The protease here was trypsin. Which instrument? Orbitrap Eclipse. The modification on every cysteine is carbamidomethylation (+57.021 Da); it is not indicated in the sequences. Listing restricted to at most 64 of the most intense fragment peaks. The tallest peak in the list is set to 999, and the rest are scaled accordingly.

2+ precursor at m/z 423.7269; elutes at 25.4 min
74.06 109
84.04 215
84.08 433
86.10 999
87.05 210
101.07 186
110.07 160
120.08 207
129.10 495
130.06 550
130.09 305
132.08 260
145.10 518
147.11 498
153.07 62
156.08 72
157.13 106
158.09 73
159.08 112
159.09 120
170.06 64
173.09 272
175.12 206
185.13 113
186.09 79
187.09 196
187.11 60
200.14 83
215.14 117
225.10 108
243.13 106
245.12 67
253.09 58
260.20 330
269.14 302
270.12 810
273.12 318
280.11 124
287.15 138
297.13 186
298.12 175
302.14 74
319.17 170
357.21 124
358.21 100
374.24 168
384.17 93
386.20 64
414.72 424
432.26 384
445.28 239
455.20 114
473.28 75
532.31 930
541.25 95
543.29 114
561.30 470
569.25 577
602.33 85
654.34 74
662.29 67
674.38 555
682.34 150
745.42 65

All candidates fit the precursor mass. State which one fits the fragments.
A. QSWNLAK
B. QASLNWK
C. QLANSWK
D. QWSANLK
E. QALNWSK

D fits best. Number of matched b and y ions: 2 for A, 1 for B, 1 for C, 5 for D and 1 for E.

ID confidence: near certain, 99%
Ion assignments: 84.04 is Imm-Q-NH3, 84.08 is Imm-K-NH3, 86.10 is Imm-L/I, 87.05 is Imm-N, 101.07 is a1, 129.10 is y1-H2O, 130.09 is y1-NH3, 147.11 is y1, 159.09 is Imm-W, 260.20 is y2, 273.12 is SAN internal, 287.15 is a2, 297.13 is b2-H2O, 298.12 is b2-NH3, 357.21 is y3-NH3, 374.24 is y3, 384.17 is b3-H2O, 386.20 is SANL internal, 414.72 is precursor-H2O 2+, 445.28 is y4, 455.20 is b4-H2O, 532.31 is y5, 569.25 is b5-H2O, 682.34 is b6-H2O
Likely also present: TALELSGR/2 at m/z 423.74, with 173.09 is b2, 175.12 is y1, 319.17 is y3, 432.26 is y4, 561.30 is y5, 674.38 is y6, 745.42 is y7